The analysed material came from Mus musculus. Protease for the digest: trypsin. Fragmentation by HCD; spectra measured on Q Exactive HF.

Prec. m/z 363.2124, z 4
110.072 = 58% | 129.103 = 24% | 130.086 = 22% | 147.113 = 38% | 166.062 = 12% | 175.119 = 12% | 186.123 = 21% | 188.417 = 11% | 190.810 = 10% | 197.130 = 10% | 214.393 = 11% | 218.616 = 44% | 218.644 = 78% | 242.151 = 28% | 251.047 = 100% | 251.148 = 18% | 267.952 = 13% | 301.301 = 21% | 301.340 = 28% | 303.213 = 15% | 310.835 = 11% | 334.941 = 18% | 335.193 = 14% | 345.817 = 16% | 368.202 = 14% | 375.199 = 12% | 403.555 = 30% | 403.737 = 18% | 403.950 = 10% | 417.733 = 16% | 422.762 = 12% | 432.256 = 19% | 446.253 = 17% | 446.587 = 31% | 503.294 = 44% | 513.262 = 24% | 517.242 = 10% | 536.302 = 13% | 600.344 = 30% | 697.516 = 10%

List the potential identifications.
LHEARAGVLAERK, 99%

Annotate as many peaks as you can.
y1 +K 147.113
y2 +R 303.213
y3 +E 432.256
y4 +A 503.294
y11^2 600.344
y12^3 +H 446.253
y12^4 334.941
b2 +LH 251.148
b7^2 368.202
b8^2 +V 417.733
y1-H2O 129.103
y1-NH3 130.086
Imm-H 110.072
y12^4 isotope 335.193